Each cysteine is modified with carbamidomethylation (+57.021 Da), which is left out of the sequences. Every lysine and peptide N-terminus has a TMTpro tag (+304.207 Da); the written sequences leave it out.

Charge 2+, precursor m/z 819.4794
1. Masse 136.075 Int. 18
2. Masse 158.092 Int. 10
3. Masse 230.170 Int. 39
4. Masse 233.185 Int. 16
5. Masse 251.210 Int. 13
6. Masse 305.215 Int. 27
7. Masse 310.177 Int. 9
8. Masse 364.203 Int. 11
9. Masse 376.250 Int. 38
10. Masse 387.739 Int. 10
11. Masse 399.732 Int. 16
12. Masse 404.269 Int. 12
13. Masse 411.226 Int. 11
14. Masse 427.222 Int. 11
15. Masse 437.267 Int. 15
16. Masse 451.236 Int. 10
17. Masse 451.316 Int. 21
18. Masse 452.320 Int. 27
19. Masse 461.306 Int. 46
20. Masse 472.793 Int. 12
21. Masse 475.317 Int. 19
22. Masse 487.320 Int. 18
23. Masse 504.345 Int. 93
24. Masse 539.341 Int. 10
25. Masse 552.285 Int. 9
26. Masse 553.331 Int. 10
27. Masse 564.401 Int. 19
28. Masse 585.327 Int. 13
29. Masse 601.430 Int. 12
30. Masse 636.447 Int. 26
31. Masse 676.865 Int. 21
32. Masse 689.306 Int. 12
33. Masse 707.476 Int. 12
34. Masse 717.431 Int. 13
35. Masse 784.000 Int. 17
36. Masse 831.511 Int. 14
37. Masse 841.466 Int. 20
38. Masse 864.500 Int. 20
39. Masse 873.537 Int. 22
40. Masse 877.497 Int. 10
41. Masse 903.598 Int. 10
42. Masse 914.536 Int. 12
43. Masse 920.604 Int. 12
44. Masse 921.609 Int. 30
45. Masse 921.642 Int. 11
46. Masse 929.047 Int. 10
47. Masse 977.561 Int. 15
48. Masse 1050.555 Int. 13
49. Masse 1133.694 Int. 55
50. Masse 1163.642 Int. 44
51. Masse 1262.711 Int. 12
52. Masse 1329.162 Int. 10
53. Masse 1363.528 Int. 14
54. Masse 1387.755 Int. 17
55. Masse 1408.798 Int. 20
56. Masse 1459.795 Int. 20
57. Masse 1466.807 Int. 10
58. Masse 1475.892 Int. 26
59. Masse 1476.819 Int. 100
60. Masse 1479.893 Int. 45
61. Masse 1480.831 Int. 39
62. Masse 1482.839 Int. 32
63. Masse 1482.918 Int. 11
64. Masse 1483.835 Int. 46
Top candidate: AVLGEVVLYSGAR - favoured
Observed mass: 1636.944 Da
Marked peaks: 136.075: Y immonium, 158.092: y1-NH3, 305.215: whole tag, 376.250: b1, 475.317: b2, 864.500: y8, 873.537: b6, 1050.555: y10, 1163.642: y11, 1262.711: y12

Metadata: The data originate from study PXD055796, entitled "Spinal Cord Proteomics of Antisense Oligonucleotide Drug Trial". organism=Homo sapiens. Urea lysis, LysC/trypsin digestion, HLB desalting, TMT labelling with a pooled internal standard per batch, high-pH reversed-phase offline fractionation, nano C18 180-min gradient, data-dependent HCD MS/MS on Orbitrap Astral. Recorded for this sample: run type: fraction series; material: spinal cord tissue; extract: high-pH reversed-phase peptide fraction; fraction: 06. Protease used: trypsin. Fragmentation was carried out by HCD, with Orbitrap Astral as the instrument.